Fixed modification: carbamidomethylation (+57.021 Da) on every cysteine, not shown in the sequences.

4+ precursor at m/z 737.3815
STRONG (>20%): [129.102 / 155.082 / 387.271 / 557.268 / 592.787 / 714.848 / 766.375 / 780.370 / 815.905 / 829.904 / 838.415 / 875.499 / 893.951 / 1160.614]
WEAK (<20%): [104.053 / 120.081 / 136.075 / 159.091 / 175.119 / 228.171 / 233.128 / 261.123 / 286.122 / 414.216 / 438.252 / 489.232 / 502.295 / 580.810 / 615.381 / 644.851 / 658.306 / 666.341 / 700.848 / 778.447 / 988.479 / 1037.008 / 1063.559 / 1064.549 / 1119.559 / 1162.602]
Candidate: AVDRDVREGADMLMVKPGMPYLDIVR (confidence 99%)
PTMs: none
Formula: C127H212N36O38S3
Theoretical neutral mass: 2945.4925 Da
Share of listed intensity explained: 76%
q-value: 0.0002
From protein: Delta-aminolevulinic acid dehydratase (ALAD, P13716)
Organism: Homo sapiens
Assignments:
ion	m/z
Imm-M	104.05
Imm-Y	136.08
int PG	155.08
y1+	175.12
int VK	228.17
int PY-CO	233.13
int PY	261.12
int PGM	286.12
y3+	387.27
int KPGM	414.22
y7++	438.25
int PYLD	489.23
y4+	502.30
b5+	557.27
y10++	580.81
b11++	592.79
y5+	615.38
y11++	644.85
b12++	658.31
b13++	714.85
y6+	778.45
b14++	780.37
b15++	829.90
y7+	875.50
b16++	893.95
y9+	1063.56
y10+	1160.61

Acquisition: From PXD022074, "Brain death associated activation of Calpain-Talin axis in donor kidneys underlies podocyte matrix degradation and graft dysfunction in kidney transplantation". Sample organism: Homo sapiens. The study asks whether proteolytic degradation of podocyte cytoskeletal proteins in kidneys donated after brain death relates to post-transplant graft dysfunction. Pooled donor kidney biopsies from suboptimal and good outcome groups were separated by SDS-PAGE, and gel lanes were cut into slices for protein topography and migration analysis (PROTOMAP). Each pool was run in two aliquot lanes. Sample details: run type: fraction series; material: kidney cortex biopsy, pooled; fraction: gel slice 16. Cleavage enzyme: trypsin. The data come from Q Exactive HF.